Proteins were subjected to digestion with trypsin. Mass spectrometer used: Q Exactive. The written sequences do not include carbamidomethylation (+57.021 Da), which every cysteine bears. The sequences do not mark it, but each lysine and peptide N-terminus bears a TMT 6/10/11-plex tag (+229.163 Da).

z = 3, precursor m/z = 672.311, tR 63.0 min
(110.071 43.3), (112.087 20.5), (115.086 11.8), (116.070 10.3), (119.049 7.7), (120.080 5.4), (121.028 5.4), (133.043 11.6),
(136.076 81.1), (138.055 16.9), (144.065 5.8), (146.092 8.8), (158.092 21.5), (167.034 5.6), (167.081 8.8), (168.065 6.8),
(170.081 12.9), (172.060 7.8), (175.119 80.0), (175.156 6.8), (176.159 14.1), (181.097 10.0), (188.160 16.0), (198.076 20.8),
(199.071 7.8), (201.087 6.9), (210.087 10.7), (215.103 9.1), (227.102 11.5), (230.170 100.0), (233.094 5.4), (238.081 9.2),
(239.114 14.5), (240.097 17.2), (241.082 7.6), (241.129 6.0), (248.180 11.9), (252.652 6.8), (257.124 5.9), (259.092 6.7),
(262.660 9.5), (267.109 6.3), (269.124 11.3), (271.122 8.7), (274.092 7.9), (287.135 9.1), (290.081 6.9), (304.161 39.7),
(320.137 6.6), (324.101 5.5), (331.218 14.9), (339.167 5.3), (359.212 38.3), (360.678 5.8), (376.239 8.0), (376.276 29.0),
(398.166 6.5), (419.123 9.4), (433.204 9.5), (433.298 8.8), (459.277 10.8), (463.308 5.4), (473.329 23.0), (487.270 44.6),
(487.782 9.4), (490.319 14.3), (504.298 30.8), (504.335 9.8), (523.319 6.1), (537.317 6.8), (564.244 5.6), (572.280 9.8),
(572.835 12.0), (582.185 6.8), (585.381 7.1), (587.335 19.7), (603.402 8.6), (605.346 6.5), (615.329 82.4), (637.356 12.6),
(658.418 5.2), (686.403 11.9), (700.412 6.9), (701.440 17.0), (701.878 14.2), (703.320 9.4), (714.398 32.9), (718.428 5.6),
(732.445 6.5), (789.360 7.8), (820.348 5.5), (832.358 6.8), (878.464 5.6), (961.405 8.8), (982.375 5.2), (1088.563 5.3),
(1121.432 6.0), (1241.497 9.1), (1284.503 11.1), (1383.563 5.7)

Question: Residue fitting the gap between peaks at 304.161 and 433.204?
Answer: The peaks are 129.043 apart, matching glutamate (E) with residue mass 129.043.

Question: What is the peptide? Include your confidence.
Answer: EQQVYCEEMREER (99%)

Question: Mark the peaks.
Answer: y1 (175.119), y2 (304.161), y3 (433.204), y5^2 (360.678), b1 (359.212), b2 (487.270), b3 (615.329), b4 (714.398), y1-17 (158.092), y2-17 (287.135), y4-17 (572.280), y5-17 (703.320), y6-17 (832.358), y7-17 (961.405), y8-17 (1121.432), y9-17 (1284.503), y10-17 (1383.563), y12-17^2 (820.348), a1 (331.218), a2 (459.277), a3 (587.335), a4 (686.403), internal-CEE (419.123), internal-YCEE (582.185), imm(R-17) (112.087), imm(C(cam)) (133.043), imm(Y) (136.076), cleaved tag (230.170)

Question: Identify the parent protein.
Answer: Mitofusin-2 (MFN2, O95140), residues 385 to 397.

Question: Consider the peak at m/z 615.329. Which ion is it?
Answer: At m/z 615.329 the ion is b3, which denotes the first 3 residues (EQQ), charge 1+.

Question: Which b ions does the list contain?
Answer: b1, b2, b3 and b4.